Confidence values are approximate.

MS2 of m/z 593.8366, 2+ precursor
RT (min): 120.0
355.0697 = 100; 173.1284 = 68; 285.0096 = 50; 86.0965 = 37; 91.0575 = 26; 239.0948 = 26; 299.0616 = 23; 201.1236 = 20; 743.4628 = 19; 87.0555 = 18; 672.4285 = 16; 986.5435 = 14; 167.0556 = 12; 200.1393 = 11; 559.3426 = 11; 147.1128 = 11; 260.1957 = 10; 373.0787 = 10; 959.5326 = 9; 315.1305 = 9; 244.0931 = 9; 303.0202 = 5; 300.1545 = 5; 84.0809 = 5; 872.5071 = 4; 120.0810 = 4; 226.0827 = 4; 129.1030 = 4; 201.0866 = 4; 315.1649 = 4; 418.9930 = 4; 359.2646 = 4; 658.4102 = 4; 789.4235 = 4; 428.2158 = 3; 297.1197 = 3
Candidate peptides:
#1 SLNEAIAEVLK, probability 0.99
Monoisotopic mass: 1185.6605 Da; Backbone bonds with an ion: 8 of 10; Source protein: Large ribosomal subunit protein uL1 (rpl-10a, Q9N4I4); Residues: 8-18; Organism: Caenorhabditis elegans; Observed mass: 1185.659 Da; Peptide ends: one end was not made by the enzyme; Order not shown by the fragments: S1-L2, A7-E8
Fragment ions:
173.13 → a2
86.10 → imm. L/I
201.12 → b2
743.46 → y7
87.06 → imm. N
672.43 → y6
986.54 → y9
559.34 → y5
147.11 → y1
260.20 → y2
315.13 → int(NEA)
300.15 → int(AEV)
84.08 → imm. K-NH3
872.51 → y8
129.10 → y1-H2O
315.16 → b3
359.26 → y3
428.22 → int(LNEA)
297.12 → int(NEA-H2O)

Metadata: The analysed material came from Caenorhabditis elegans. The sample: material: whole animals, neuronal proteins labelled by TurboID; genotype: pkc-1(nj3) loss of function; pan-neuronal TurboID; time: young adult; extract: streptavidin-enriched proteins, total peptides. The proteins underwent trypsin digestion. Fragment spectra were generated by HCD and measured on Q Exactive HF.